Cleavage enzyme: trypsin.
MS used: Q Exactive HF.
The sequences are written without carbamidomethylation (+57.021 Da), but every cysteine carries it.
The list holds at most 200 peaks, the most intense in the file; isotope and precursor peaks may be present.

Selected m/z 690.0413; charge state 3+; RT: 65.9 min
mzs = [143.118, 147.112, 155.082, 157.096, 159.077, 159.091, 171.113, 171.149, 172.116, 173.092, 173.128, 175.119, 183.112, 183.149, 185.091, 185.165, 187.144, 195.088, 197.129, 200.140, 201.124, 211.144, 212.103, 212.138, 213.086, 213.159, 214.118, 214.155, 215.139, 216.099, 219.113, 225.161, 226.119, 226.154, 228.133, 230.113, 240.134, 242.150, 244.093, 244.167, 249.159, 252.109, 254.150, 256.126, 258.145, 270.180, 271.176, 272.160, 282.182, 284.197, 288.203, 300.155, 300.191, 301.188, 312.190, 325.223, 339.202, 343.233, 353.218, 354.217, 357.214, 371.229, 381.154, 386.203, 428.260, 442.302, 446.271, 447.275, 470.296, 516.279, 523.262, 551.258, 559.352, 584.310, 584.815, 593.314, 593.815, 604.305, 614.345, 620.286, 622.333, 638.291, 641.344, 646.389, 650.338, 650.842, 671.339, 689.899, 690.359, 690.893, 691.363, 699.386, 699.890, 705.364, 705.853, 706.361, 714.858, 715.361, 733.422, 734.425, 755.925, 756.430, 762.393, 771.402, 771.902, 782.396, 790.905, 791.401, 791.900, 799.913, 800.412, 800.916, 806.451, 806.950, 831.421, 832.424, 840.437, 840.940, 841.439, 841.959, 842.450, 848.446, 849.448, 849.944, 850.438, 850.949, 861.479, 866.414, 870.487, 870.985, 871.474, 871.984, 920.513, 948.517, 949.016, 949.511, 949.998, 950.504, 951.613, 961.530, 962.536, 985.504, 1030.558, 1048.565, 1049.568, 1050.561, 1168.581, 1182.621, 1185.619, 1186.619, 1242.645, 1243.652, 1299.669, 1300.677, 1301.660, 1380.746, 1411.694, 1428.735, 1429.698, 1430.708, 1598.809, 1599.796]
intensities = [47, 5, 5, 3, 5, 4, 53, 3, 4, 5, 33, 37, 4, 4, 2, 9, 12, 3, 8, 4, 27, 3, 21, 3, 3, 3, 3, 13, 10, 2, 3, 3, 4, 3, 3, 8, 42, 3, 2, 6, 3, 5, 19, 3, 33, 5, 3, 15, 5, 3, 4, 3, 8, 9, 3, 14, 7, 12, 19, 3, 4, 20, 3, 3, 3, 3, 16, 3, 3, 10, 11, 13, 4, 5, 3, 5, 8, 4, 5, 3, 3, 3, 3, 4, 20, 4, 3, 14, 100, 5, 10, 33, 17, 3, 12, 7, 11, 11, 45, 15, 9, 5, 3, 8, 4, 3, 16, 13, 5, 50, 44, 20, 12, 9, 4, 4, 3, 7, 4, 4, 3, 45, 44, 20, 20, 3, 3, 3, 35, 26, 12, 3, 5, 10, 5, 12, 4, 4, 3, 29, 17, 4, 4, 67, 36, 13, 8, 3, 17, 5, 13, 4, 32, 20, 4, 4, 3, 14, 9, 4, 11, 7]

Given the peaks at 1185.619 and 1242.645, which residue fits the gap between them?
The residue mass of glycine (G) is 57.021, which matches the gap of 57.026.

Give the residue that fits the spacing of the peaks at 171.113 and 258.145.
They sit 87.032 apart, and that matches serine (S) (residue mass 87.032).

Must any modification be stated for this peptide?
The answer is no.

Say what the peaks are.
y_1 +R 175.119, y_2 +L 288.203, y_4 +GT 446.271, y_5 +L 559.352, y_6 +S 646.389, y_7 +S 733.422, y_8 +D 848.446, y_9 +I 961.530, y_10 +S 1048.565, y_11 +H 1185.619, y_11++ 593.314, y_12 +G 1242.645, y_13 +G 1299.669, y_13++ 650.338, y_14++ +E 714.858, y_15++ +L 771.402, y_16 +G 1598.809, y_16++ 799.913, y_19++ +SLV 949.511, b_2 +VA 171.113, b_3 +S 258.145, b_4 +L 371.229, b_5 +V 470.296, b_18++ 840.437, y_2-NH3 271.176, y_4-H2O 428.260, y_8-NH3 831.421, y_10-H2O 1030.558, y_10-NH3++ 516.279, y_11-NH3 1168.581, y_11-H2O++ 584.310, y_14-NH3 1411.694, y_14-H2O++ 705.853, y_15-H2O++ 762.393, y_16-H2O++ 790.905, y_17-NH3++ 840.940, b_3-H2O 240.134, b_4-H2O 353.218, a_2 143.118, a_4 343.233, a_5 442.302, VG internal 157.096, AS internal 159.077, SL-CO internal 173.128, SL-H2O internal 183.112, LV-CO internal 185.165, TL-CO internal 187.144, GH internal 195.088, TL-H2O internal 197.129, SL internal 201.124, LV internal 213.159, TL internal 215.139, EGG internal 244.093, GGH internal 252.109, ASL-H2O internal 254.150, LVG internal 270.180, ASL internal 272.160, SLV-H2O internal 282.182, GLE internal 300.155, SLV internal 300.191, SLVG internal 357.214, EGGH internal 381.154, b_2 13C 172.116, b_4-H2O 13C 354.217, y_4 13C 447.275, y_11-H2O++ 13C 584.815, y_13++ 13C 650.842, y_14-H2O++ 13C 706.361, y_14++ 13C 715.361, y_7 13C 734.425, y_15++ 13C 771.902, y_16-H2O++ 13C 791.401, y_16-H2O++ 13C2 791.900, y_16++ 13C 800.412, y_16++ 13C2 800.916, y_8-NH3 13C 832.424, y_17-NH3++ 13C 841.439, y_8 13C 849.448, y_9 13C 962.536, y_10 13C 1049.568, y_11 13C 1186.619, y_12 13C 1243.652, y_13 13C 1300.677

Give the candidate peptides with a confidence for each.
VASLVGLEGGHSIDSSLGTLR
Conf.: 0.99

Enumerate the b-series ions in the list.
b2, b3, b4, b5 and b18.

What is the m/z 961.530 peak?
m/z 961.530 is due to y_9, that is, the last 9 residues (IDSSLGTLR), charge 1+.